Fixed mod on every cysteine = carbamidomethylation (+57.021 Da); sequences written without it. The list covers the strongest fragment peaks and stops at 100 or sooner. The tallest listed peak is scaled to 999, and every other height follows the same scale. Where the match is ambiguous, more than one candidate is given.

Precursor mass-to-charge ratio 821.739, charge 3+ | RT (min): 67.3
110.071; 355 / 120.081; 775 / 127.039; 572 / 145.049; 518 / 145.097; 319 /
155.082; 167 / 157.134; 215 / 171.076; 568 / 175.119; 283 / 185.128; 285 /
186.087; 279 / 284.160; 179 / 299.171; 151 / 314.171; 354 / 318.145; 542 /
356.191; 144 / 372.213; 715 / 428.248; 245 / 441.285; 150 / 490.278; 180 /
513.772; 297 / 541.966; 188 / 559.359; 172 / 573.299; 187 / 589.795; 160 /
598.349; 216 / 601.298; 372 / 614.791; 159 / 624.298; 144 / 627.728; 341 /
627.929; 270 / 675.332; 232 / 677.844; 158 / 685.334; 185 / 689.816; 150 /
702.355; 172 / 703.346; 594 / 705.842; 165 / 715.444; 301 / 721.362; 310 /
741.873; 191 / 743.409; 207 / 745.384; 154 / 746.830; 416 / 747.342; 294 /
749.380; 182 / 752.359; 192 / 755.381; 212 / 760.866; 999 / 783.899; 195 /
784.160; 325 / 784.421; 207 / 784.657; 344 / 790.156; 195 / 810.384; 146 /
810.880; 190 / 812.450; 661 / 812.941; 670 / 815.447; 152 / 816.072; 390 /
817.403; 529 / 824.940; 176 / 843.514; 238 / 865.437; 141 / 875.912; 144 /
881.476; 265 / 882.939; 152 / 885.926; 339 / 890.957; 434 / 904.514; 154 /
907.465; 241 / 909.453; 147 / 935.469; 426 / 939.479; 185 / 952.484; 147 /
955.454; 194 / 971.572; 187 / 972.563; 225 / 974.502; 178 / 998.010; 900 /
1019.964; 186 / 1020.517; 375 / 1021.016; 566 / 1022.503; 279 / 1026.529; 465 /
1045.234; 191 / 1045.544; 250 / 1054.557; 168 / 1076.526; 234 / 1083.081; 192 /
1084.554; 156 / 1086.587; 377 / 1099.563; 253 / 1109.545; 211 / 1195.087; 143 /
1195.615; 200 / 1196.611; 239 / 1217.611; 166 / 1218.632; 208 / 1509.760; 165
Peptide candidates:
1) TRPEFYLN(+0.98)SHMDQQGVISAIR: very high, 98%
Explained intensity: 18% | Cleavages seen: 10 of 20 | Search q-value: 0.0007 | Neutral mass: 2462.195 Da
Fragment annotation: 120.081 -> imm. F | 746.830 -> b12(2+) | 816.072 -> p-NH3(3+) | 1086.587 -> y10 | 110.071 -> imm. H | 721.362 -> y13(2+) | 715.444 -> y7 | 175.119 -> y1 | 1022.503 -> b8 | 907.465 -> b7 | 843.514 -> y8 | 1109.545 -> b9 | 971.572 -> y9 | 559.359 -> y5 | 1217.611 -> y11 | 614.791 -> b10-H2O(2+) | 677.844 -> y12(2+)

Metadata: Species sampled: Rattus norvegicus. Experimental condition: material: decellularized polycaprolactone fiber reinforced biotube. Digestion: trypsin. The peptide ions were fragmented by HCD; the mass spectrometer was Orbitrap Fusion.